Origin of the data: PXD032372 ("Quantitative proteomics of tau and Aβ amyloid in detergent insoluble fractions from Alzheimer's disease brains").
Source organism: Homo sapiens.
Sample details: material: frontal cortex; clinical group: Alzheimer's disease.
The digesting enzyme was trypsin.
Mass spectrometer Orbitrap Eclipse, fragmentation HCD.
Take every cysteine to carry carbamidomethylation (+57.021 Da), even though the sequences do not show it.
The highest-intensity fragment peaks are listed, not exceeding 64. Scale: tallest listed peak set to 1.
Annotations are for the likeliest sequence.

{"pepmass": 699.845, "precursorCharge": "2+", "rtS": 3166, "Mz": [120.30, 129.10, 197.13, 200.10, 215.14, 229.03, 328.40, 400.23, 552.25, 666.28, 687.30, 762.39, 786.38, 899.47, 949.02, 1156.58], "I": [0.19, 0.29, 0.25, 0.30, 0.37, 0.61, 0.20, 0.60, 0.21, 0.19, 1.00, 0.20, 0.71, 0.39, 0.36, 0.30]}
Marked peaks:
a2 215.14
y3 400.23
y6 687.30
y7 786.38
y8 899.47
y10 1156.58
Candidate: EIEQLVGDDPQR (fairly high)
Explained intensity: 54%
Source protein: Dexamethasone-induced Ras-related protein 1 (RASD1, Q9Y272)
Species: Homo sapiens
Order not shown by the fragments: E1-I2, E3-Q4, G7-D9, P10-R12